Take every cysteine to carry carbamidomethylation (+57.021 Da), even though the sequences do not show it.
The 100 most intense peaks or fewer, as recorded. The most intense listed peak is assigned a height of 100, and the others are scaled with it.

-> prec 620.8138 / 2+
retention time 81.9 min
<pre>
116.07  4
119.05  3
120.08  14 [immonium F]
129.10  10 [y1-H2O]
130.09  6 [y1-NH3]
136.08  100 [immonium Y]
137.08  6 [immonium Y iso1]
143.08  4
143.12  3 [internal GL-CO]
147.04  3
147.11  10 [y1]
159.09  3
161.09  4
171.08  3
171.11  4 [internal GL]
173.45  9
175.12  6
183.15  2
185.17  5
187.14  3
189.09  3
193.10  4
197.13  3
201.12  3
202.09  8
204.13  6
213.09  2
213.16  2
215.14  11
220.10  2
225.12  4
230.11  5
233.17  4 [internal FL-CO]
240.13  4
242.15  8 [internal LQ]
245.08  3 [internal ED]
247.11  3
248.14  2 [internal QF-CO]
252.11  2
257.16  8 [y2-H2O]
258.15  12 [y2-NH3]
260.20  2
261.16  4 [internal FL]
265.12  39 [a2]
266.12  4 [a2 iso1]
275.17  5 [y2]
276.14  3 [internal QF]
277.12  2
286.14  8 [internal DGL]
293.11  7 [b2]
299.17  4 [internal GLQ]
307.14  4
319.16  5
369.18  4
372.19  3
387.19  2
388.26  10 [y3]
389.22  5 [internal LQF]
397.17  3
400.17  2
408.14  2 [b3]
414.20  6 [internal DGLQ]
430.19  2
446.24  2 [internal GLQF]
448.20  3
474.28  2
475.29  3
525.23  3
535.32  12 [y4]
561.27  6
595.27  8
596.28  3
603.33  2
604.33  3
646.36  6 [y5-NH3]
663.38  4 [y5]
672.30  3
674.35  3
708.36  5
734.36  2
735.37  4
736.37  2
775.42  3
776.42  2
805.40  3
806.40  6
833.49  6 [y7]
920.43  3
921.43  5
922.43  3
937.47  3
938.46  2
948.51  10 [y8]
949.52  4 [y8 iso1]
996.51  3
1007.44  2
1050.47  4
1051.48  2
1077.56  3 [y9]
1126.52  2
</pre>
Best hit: YEDGLQFLQK (prob. 0.99)
Chemical formula: C57H85N13O18
Calculated monoisotopic mass: 1239.6136 Da
Precursor mass error: -0.4 ppm
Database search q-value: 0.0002
Taxon: Fusobacterium nucleatum
Residues the ladder does not order: G4-L5
Probable second peptide in the scan: STEDAMEWIR, 2+, precursor 619.28. Ions: y1 175.12, b2 189.09, y3 474.28, y4 603.33, y5 734.36, y6 805.40, y7 920.43

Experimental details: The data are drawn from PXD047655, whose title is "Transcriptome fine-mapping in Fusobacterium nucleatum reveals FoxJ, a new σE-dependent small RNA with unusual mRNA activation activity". This one is from Fusobacterium nucleatum subsp. nucleatum ATCC 23726. Experimental condition: strain: ATCC 23726; material: cells; genome: NZ_CP028109.1. Proteins were subjected to digestion with trypsin. Instrument: Orbitrap Fusion, HCD.